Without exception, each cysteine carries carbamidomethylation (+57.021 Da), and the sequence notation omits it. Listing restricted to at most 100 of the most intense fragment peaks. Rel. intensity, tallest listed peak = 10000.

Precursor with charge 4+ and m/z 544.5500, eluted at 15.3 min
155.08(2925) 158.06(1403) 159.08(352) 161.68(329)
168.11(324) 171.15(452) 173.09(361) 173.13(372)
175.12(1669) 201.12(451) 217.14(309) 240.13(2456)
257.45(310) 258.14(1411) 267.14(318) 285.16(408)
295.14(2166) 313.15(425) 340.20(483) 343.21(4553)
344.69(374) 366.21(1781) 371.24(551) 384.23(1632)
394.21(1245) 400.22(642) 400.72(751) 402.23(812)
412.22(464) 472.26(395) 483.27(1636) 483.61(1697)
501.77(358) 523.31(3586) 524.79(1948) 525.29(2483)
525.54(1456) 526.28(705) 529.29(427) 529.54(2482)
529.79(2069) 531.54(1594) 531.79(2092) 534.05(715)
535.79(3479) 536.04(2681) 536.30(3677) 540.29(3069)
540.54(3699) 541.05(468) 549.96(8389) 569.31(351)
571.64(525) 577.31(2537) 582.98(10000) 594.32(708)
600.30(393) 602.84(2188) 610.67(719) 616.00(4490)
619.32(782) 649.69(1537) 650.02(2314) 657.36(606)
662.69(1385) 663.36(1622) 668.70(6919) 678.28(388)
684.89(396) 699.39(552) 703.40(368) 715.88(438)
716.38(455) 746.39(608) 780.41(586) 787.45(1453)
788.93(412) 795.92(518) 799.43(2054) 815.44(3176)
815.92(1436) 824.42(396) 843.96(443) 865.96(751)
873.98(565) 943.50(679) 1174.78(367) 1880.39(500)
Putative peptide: (carb)-KGTVVAEKDRPHEGTRPVR
Est. probability: 99%
PTMs: carbamylation on the N-terminus
Chemical formula: C91H155N33O29
Monoisotopic mass: 2174.1668 Da
Share of listed intensity explained: 55%
Backbone bonds with an ion: 12 of 18
Source protein: Coronin-1A (CORO1A, P31146)
Protein's organism: Homo sapiens
Measured neutral mass: 2174.171 Da
Residues whose order the peaks leave open: K8-D9, P11-E13, G14-R16, P17-V18
Assignments:
m/z 582.98: y15^3
m/z 549.96: y14^3
m/z 668.70: y18^3
m/z 343.21: y6^2
m/z 616.00: y16^3
m/z 540.54: p-17^4 iso1
m/z 815.44: y14-18^2
m/z 540.29: p-17^4
m/z 525.29: y9^2 iso1
m/z 240.13: int. EK-18
m/z 650.02: y17^3 iso1
m/z 602.84: y10^2
m/z 524.79: y9^2
m/z 483.61: y12^3 iso1
m/z 175.12: y1
m/z 483.27: y12^3
m/z 649.69: y17^3
m/z 815.92: b15-18^2
m/z 258.14: int. EK
m/z 402.23: y10^3
m/z 594.32: y10-17^2
m/z 526.28: y13^3
m/z 780.41: y13-17^2
m/z 873.98: y15^2
m/z 371.24: y3
m/z 412.22: b4-17
m/z 716.38: y12-17^2 iso1
m/z 201.12: int. TV
m/z 715.88: y12-17^2
m/z 313.15: b3-17
m/z 788.93: y13^2
m/z 173.13: int. TV-28
m/z 501.77: y18^4
m/z 159.08: int. GT

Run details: The sample is from Homo sapiens. Conditions of this sample: material: lung tissue; clinical group: lung squamous cell carcinoma tumor; method: label-free LC-MS/MS, Q Exactive, basic reversed-phase fractionation; fraction: bRPLC fraction 05. The proteins had been digested by trypsin. Tandem mass spectra were obtained by HCD.